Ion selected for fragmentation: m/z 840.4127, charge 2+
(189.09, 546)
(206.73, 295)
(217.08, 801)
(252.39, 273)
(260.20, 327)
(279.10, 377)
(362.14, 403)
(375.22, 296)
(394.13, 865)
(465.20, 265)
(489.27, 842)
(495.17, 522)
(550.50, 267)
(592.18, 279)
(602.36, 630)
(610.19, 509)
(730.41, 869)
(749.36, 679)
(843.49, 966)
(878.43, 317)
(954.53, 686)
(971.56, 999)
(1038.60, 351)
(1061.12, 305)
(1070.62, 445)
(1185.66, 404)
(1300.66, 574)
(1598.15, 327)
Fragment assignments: 260.20 y2 +LK, 375.22 y3 +D, 489.27 y4 +N, 602.36 y5 +I, 730.41 y6 +Q, 843.49 y7 +I, 971.56 y8 +Q, 1070.62 y9 +V, 1185.66 y10 +D, 1300.66 y11 +D, 217.08 b2 +DT, 495.17 b4 +YD, 610.19 b5 +D, 954.53 y8-NH3, 362.14 b3-H2O, 592.18 b5-H2O, 189.09 a2, 394.13 internal-YDD
Top hit: DTYDDVQIQINDLK
Match confidence: 0.99
Lower-ranked matches: none in contention
PTMs: none; Formula: C72H114N18O28; Observed mass: 1678.811 Da; Order taken from the database: D1-T2, L13-K14

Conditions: The peptides come from proteins digested with trypsin. Fragmentation = HCD.